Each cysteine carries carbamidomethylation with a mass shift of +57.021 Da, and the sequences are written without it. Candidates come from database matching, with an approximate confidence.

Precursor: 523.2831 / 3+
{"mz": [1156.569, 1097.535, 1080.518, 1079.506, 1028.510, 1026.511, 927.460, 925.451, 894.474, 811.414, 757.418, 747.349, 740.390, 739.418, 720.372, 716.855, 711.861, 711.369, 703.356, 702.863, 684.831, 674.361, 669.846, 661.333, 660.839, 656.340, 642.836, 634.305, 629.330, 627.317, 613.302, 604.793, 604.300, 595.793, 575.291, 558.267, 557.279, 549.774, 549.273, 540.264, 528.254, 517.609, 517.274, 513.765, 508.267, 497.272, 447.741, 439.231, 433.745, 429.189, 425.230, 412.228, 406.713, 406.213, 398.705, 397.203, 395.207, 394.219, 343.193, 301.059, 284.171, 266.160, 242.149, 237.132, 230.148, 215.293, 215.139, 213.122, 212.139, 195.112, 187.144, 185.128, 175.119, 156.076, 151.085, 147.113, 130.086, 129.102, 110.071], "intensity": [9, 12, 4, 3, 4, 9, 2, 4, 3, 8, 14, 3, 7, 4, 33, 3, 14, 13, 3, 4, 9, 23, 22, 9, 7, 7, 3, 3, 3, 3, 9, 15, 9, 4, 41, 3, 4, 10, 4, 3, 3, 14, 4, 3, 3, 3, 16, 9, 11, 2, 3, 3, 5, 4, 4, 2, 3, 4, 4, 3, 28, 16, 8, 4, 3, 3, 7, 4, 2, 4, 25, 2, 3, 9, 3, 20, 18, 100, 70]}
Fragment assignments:
129.102	y_1-H2O
110.071	Imm-H
575.291	y_4
720.372	y_12++
284.171	y_2
187.144	int. TI-CO
674.361	y_5
669.846	y_11++
147.113	y_1
130.086	y_1-NH3
447.741	b_8++
266.160	y_2-H2O
604.793	y_10-NH3++
711.861	y_12-NH3++
517.609	precursor-NH3+++
757.418	b_7
711.369	b_12++
1097.535	y_9
1026.511	y_8
604.300	y_10-H2O++
439.231	b_8-NH3++
613.302	y_10++
661.333	y_11-NH3++
811.414	y_6
242.149	int. IQ
740.390	b_7-NH3
215.139	int. TI
660.839	y_11-H2O++
237.132	int. HV
549.273	y_9++
517.274	precursor-H2O+++
739.418	b_7-H2O
702.863	b_12-NH3++
925.451	y_7
1080.518	y_9-NH3
213.122	b_2-NH3
557.279	y_4-H2O
394.219	y_3-H2O
343.193	int. TIQ
406.213	y_6++
513.765	y_8++
230.148	b_2
395.207	y_3-NH3
497.272	b_9++
894.474	b_8
540.264	y_9-H2O++
528.254	int. HVYQ
412.228	y_3
558.267	y_4-NH3
642.836	b_11++
212.139	b_2-H2O
429.189	int. YQH
Possible peptides:
  KTIQATNHVYQHK, very strong
Modified residues: none
Calculated monoisotopic mass: 1566.8267 Da
Mass error: +0.5 ppm
Share of listed intensity explained: 85%
Bond coverage: 12 of 12
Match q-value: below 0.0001
Neutral mass: 1566.827 Da
Stretches of unproven order: none

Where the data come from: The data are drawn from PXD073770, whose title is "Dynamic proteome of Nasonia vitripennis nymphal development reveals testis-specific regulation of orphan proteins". Organism(s): Nasonia vitripennis. Peptides were generated by digestion with trypsin. Note that the instrument was Q Exactive HF.